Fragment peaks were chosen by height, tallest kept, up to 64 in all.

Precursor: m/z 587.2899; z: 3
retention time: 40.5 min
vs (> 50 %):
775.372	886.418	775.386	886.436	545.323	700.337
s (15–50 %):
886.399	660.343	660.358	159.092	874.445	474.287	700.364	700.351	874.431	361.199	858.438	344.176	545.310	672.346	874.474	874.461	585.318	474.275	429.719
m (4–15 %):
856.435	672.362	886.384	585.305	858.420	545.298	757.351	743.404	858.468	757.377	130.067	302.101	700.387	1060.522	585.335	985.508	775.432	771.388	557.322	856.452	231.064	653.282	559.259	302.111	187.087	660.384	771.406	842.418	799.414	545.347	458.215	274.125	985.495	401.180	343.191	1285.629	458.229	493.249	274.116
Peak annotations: [(361.199, "y2 +WR"), (474.287, "y3 +I"), (545.323, "y4 +A"), (660.343, "y5 +D"), (775.372, "y6 +D"), (874.445, "y7 +V"), (1060.522, "y8 +W"), (302.111, "b2 +DW"), (458.215, "b3 +R"), (700.337, "b5 +EL"), (886.418, "b6 +W"), (985.495, "b7 +V"), (493.249, "b7++"), (343.191, "y2-H2O"), (344.176, "y2-NH3"), (757.351, "y6-H2O"), (856.435, "y7-H2O"), (1285.629, "y10-NH3"), (274.116, "a2"), (672.346, "a5"), (858.420, "a6"), (231.064, "internal-DD"), (302.101, "internal-DDA"), (401.180, "internal-WVD"), (585.318, "internal-WREL"), (159.092, "immonium W")]
Match: DWRELWVDDAIWR
Match probability: 99%
Could also be: none
Modified residues: none
Molecular formula: C82H114N22O22
Precursor error: +0.0 ppm
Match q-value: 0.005
Precursor neutral mass: 1758.848 Da

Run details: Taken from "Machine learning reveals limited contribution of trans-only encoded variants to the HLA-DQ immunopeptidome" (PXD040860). The sample is from Homo sapiens. Experimental condition: run type: fraction series; strain: IHW09004; material: HLA-homozygous B lymphoblastoid cells; medium: RPMI with 15% fetal bovine serum and sodium pyruvate; extract: HLA-DQ-bound peptides (SPVL3 antibody affinity eluate); fraction: RP-HPLC fraction 26. These peptides were analyzed without prior protease digestion. Data acquired on TripleTOF 5600.